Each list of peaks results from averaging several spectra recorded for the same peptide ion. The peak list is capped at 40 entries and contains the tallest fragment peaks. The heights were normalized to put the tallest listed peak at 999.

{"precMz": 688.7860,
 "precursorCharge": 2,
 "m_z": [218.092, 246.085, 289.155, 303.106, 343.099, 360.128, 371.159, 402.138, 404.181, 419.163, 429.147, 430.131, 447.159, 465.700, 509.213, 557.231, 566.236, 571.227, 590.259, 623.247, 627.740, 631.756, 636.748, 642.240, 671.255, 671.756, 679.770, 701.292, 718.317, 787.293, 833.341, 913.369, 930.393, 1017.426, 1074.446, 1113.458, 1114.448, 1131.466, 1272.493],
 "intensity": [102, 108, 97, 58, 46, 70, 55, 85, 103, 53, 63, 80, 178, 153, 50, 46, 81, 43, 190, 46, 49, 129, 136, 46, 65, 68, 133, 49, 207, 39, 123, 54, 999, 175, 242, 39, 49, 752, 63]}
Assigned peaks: y(2) = 289.16, y(3) = 404.18, y(4) = 590.26, y(5) = 718.32, y(6) = 833.34, y(7) = 930.39, y(7)++ = 465.70, y(8) = 1017.43, y(8)++ = 509.21, y(9) = 1074.45, y(10) = 1131.47, y(10)++ = 566.24, y(11)++ = 631.76, b(2) = 246.09, b(3) = 303.11, b(4) = 360.13, b(5) = 447.16, b(8) = 787.29, y(5)-NH3 = 701.29, y(7)-NH3 = 913.37, y(10)-H2O = 1113.46, y(10)-NH3 = 1114.45, y(10)-H2O++ = 557.23, y(11)-NH3++ = 623.25, b(4)-NH3 = 343.10, b(5)-H2O = 429.15, b(5)-NH3 = 430.13, a(2) = 218.09, a(5) = 419.16, precursor-H2O++ = 679.77, int(PDQWD) = 642.24
Hits: {"NMGGSPDQWDNR": "very strong"}
Mods: none | Backbone bonds with an ion: 10 of 11

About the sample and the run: Sample: Zea mays. Fragmentation type: CID.